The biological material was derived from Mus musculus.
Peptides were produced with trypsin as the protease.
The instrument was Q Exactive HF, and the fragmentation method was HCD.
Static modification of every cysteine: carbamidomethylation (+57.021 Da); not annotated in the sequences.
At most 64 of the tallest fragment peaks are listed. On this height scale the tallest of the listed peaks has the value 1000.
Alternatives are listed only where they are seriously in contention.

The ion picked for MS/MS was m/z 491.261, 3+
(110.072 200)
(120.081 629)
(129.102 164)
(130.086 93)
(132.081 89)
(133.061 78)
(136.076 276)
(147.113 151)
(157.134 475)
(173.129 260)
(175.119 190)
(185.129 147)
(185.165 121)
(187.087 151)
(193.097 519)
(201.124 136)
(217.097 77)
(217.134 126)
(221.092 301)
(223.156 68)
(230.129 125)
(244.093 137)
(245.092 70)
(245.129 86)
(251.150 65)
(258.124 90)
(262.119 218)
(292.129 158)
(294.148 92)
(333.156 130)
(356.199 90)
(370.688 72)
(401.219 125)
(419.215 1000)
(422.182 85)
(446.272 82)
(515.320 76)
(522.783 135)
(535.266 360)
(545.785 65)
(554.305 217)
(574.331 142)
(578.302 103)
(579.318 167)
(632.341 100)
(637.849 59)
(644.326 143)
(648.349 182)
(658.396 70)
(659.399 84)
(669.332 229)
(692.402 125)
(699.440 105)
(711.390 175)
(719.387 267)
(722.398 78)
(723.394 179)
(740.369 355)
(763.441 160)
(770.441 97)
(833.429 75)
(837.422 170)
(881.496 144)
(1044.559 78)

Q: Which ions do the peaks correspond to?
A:
imm H: 110.07
imm Y: 136.08
a2: 157.13
y1: 175.12
b2: 185.13
y6++: 356.20
y4: 446.27
y9++: 522.78
y5: 574.33
y10-NH3++: 578.30
y11++: 644.33
y6: 711.39
y8: 881.50
y9: 1044.56

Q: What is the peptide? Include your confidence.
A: ALDQYGLHQASIR 0.99

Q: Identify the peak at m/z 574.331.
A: Identity of m/z 574.331: y5 - the last 5 residues (QASIR), charge 1+.

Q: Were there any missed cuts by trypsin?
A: No missed sites.

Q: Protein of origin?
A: G-protein coupled receptor 84 (Gpr84, Q8CIM5), residues 211 to 223.